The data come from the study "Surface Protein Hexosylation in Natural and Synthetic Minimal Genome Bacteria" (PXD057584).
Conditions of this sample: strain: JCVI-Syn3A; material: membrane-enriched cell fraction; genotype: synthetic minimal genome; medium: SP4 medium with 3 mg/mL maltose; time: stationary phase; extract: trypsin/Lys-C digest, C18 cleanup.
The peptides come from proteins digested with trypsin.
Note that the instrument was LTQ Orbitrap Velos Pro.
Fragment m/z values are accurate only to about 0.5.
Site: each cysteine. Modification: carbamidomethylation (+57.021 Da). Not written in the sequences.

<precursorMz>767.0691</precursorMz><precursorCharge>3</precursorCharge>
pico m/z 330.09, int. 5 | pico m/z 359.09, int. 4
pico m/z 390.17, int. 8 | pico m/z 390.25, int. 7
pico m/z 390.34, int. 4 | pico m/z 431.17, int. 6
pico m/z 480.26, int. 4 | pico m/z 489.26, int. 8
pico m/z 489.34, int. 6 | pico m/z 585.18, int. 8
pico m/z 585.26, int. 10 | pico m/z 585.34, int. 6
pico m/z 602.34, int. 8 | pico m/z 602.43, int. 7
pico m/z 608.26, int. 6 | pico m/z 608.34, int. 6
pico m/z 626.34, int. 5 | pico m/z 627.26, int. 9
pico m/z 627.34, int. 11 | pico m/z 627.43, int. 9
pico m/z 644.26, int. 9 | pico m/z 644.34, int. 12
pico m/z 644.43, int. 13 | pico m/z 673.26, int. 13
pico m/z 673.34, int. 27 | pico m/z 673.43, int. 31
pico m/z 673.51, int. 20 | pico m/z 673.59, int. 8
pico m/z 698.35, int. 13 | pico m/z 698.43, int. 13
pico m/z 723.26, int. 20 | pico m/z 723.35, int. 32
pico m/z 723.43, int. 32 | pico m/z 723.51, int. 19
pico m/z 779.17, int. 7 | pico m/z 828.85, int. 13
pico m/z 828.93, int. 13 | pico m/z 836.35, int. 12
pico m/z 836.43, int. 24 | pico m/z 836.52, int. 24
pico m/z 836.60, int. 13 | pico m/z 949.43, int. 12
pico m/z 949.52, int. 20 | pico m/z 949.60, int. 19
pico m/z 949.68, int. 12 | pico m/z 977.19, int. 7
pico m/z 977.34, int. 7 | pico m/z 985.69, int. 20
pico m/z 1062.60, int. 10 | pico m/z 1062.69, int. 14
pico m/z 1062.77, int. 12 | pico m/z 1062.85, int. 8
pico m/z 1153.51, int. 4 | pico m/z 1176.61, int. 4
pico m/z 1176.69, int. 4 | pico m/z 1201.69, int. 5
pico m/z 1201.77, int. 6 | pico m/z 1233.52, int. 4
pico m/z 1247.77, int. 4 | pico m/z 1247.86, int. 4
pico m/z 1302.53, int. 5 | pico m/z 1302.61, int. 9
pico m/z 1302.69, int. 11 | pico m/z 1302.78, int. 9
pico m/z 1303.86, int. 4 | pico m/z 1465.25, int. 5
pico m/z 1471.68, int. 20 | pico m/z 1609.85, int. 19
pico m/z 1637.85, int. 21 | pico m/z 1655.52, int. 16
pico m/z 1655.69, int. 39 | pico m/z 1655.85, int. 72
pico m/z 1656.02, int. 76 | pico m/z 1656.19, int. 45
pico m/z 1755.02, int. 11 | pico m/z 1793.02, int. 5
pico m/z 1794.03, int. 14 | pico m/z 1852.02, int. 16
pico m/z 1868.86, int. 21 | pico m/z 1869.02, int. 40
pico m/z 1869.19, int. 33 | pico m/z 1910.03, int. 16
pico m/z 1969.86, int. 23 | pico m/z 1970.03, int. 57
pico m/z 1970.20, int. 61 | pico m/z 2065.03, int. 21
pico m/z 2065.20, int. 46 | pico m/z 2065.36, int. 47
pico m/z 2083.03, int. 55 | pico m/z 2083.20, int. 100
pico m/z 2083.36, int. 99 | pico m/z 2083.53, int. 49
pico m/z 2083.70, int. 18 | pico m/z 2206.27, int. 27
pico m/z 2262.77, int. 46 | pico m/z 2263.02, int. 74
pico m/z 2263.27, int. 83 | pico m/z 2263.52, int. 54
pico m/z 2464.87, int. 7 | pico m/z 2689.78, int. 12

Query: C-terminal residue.
Lysine, i.e. K.

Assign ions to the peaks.
390.17	y3 +GWK
489.26	y4 +V
602.34	y5 +L
673.43	y6 +A
1247.86	y12
1471.68	y14 +SH
1656.02	y16 +IA
828.85	y16^2
1755.02	y17 +V
1869.02	y18 +N
1970.20	y19 +T
985.69	y19^2
2083.20	y20 +L
330.09	b3 +SEL
431.17	b4 +T
644.43	b6 +NV
1153.51	b11
1910.03	b19
585.26	y5-NH3
1637.85	y16-H2O
1852.02	y18-NH3
626.34	b6-H2O
627.34	b6-NH3
1609.85	b16-NH3
1793.02	b18-H2O

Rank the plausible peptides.
#1 SELTNVIASHTGTDTVALVGWK, probability 99%

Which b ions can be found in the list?
b3, b4, b6, b11 and b19.

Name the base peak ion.
m/z: 2083.20 | Ion: y20 | Description: the last 20 residues (LTNVIASHTGTDTVALVGWK), charge 1+

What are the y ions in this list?
y3, y4, y5, y6, y12, y14, y16, y17, y18, y19 and y20.